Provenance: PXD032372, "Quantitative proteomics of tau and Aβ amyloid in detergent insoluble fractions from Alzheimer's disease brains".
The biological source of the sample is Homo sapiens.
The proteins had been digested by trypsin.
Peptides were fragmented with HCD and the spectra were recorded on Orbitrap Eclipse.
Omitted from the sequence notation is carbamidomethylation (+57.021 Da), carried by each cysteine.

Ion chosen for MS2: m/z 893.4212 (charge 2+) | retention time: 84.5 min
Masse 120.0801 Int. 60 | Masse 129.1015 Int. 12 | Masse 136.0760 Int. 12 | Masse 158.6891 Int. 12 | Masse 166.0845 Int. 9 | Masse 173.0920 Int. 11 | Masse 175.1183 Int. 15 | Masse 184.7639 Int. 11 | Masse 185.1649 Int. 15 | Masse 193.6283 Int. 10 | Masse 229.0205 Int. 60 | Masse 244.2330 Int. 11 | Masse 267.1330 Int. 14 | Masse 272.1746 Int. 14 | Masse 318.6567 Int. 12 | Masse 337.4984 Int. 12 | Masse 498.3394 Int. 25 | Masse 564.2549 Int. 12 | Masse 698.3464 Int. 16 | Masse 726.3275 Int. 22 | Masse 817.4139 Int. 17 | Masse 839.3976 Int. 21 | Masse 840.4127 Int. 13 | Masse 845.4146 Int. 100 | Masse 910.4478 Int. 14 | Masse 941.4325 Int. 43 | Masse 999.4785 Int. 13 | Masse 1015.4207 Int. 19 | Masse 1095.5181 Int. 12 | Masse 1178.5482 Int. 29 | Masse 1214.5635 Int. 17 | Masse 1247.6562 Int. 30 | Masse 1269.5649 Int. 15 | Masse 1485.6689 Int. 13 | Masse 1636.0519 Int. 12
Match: KPGAGDTAFPGTGGFSATF
Probability correct: 90%
Could also be: none
Molecular formula: C81H116N20O26
Calculated monoisotopic mass: 1784.8370 Da
Precursor mass error: -5.1 ppm
Bonds covered: 6 of 18
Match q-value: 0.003
Observed mass: 1784.828 Da
Peptide ends: one end was not made by the enzyme
Stretches of unproven order: K1-A8, P10-G11, T12-G14, F15-A17
Identified fragments:
Masse 120.0801 Int. 60 imm(F) | Masse 129.1015 Int. 12 ? | Masse 136.0760 Int. 12 ? | Masse 158.6891 Int. 12 ? | Masse 166.0845 Int. 9 y1 | Masse 173.0920 Int. 11 ? | Masse 175.1183 Int. 15 ? | Masse 184.7639 Int. 11 ? | Masse 185.1649 Int. 15 ? | Masse 193.6283 Int. 10 ? | Masse 229.0205 Int. 60 ? | Masse 244.2330 Int. 11 ? | Masse 267.1330 Int. 14 y2 | Masse 272.1746 Int. 14 ? | Masse 318.6567 Int. 12 ? | Masse 337.4984 Int. 12 ? | Masse 498.3394 Int. 25 ? | Masse 564.2549 Int. 12 ? | Masse 698.3464 Int. 16 b8 | Masse 726.3275 Int. 22 ? | Masse 817.4139 Int. 17 a9 | Masse 839.3976 Int. 21 ? | Masse 840.4127 Int. 13 ? | Masse 845.4146 Int. 100 b9 | Masse 910.4478 Int. 14 ? | Masse 941.4325 Int. 43 y10 | Masse 999.4785 Int. 13 b11 | Masse 1015.4207 Int. 19 ? | Masse 1095.5181 Int. 12 ? | Masse 1178.5482 Int. 29 ? | Masse 1214.5635 Int. 17 b14 | Masse 1247.6562 Int. 30 ? | Masse 1269.5649 Int. 15 ? | Masse 1485.6689 Int. 13 y16-H2O | Masse 1636.0519 Int. 12 ?